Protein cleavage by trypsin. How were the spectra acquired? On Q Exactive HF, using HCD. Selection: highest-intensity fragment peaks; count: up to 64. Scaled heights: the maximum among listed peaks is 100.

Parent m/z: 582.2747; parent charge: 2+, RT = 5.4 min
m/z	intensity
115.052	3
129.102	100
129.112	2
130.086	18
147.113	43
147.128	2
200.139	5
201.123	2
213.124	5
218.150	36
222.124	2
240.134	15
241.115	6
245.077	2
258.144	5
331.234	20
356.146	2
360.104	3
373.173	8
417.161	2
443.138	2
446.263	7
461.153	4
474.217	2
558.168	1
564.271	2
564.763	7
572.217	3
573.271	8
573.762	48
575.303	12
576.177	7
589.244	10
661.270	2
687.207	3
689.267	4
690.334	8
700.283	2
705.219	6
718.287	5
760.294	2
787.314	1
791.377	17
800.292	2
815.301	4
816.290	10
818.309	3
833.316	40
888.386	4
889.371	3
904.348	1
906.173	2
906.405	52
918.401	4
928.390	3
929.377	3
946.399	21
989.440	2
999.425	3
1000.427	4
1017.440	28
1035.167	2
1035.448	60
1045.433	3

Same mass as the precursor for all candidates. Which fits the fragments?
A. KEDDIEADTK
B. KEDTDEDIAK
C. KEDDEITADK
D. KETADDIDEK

Pick B, KEDTDEDIAK.

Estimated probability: 99%
Fragment ions:
- y1-H2O+, 129.102
- y1-NH3+, 130.086
- y1+, 147.113
- y2-H2O+, 200.139
- y2-NH3+, 201.123
- y2+, 218.150
- b2-H2O+, 240.134
- b2-NH3+, 241.115
- int(ED), 245.077
- b2+, 258.144
- y3+, 331.234
- b3-NH3+, 356.146
- int(DED), 360.104
- b3+, 373.173
- b7++, 417.161
- y4+, 446.263
- int(EDTD), 461.153
- b4+, 474.217
- b5-NH3+, 572.217
- prec-H2O++, 573.271
- prec-NH3++, 573.762
- y5+, 575.303
- b5+, 589.244
- y6+, 690.334
- b6-H2O+, 700.283
- b6+, 718.287
- y7+, 791.377
- b7-H2O+, 815.301
- b7-NH3+, 816.290
- b7+, 833.316
- y8-H2O+, 888.386
- y8-NH3+, 889.371
- y8+, 906.405
- a8+, 918.401
- b8-H2O+, 928.390
- b8-NH3+, 929.377
- b8+, 946.399
- a9+, 989.440
- b9-H2O+, 999.425
- b9-H2O+ 13C, 1000.427
- b9+, 1017.440
- y9+, 1035.448